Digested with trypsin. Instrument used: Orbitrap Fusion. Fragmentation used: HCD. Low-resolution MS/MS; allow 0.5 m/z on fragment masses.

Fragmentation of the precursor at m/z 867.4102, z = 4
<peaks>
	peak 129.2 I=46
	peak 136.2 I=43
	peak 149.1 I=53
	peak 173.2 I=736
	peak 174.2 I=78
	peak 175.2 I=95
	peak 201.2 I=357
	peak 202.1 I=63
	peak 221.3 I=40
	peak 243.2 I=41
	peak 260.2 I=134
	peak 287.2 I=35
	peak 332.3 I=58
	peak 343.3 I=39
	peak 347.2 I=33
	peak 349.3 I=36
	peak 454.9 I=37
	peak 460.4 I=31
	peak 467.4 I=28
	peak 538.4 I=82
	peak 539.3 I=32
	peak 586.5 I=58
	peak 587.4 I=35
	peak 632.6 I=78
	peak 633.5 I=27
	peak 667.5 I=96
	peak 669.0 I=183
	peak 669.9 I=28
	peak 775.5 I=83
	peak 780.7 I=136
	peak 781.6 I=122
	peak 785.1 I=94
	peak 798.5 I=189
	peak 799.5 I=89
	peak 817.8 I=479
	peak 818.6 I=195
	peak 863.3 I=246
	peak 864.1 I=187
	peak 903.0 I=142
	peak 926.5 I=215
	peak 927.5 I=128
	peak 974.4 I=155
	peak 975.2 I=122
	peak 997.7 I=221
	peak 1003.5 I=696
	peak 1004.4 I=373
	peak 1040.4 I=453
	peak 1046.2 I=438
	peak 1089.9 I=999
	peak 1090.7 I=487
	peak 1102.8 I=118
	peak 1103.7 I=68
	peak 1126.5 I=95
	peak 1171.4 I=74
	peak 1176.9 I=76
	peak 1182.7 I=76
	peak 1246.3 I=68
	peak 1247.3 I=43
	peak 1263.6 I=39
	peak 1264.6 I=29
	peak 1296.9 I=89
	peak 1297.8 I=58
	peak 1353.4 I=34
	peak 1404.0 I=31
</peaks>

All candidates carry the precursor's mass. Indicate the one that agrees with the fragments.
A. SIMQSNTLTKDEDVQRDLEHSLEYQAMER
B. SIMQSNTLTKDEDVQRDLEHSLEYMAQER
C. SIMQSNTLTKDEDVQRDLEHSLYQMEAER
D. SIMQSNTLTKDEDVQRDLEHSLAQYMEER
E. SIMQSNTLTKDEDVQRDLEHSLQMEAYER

SIMQSNTLTKDEDVQRDLEHSLQMEAYER, choice E.

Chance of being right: 0.99
Assigned peaks: 175.2 = y1 | 467.4 = y3 | 538.4 = y4 | 667.5 = y5 | 798.5 = y6 | 926.5 = y7 | 1126.5 = y9 | 1263.6 = y10 | 632.6 = y10++ | 669.0 = y16+++ | 1246.3 = y20++ | 1296.9 = y21++ | 1353.4 = y22++ | 1404.0 = y23++ | 974.4 = y24+++ | 1003.5 = y25+++ | 1046.2 = y26+++ | 1089.9 = y27+++ | 201.2 = b2 | 332.3 = b3 | 460.4 = b4 | 1102.8 = b19++ | 1171.4 = b20++ | 287.2 = y2-NH3 | 173.2 = a2 | 863.3 = p-H2O++++ | 136.2 = Y immonium | 539.3 = y4 iso1 | 799.5 = y6 iso1 | 927.5 = y7 iso1 | 1264.6 = y10 iso1